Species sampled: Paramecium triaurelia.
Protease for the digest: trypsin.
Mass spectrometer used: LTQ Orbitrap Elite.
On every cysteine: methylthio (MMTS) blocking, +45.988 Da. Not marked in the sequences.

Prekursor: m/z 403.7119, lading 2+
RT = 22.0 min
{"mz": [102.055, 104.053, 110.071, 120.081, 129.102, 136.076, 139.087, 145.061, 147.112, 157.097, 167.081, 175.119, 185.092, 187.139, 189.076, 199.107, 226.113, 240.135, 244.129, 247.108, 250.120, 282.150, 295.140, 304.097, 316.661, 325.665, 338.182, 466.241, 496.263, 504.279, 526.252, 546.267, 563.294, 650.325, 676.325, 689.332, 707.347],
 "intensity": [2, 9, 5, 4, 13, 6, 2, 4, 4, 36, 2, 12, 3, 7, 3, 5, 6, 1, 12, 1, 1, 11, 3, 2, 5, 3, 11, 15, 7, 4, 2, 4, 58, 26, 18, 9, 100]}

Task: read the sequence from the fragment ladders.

The precursor m/z of 403.7119 at charge 2+ translates to a neutral mass of 805.409 Da.

y ladder, read from the C-terminal end, beginning with water plus a proton (19.018):
y1 175.119: +156.101 = R
y2 338.182: +163.063 = Y
y3 466.241: +128.059 = Q
y4 563.294: +97.053 = P
y5 650.325: +87.031 = S
y6 707.347: +57.022 = G
Step from the final y ion to the whole peptide (MH+): 99.07 = V

Starting from a proton (1.007), the b series reads from the N-terminus:
b 157.097: +156.090 = a gap, perhaps R, or G + V
b 244.129: +87.032 = S

VGSPQYR, calculated mass 805.408 Da, is the peptide that was matched.

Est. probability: 0.99
Peak annotations: 129.102 (a(2)), 136.076 (immonium Y), 139.087 (b(2)-H2O), 145.061 (int GS), 157.097 (b(2)), 167.081 (int SP-H2O), 175.119 (y(1)), 185.092 (int SP), 244.129 (b(3)), 282.150 (y(4)++), 316.661 (y(5)-H2O++), 325.665 (y(5)++), 338.182 (y(2)), 466.241 (y(3)), 546.267 (y(4)-NH3), 563.294 (y(4)), 650.325 (y(5)), 689.332 (y(6)-H2O), 707.347 (y(6))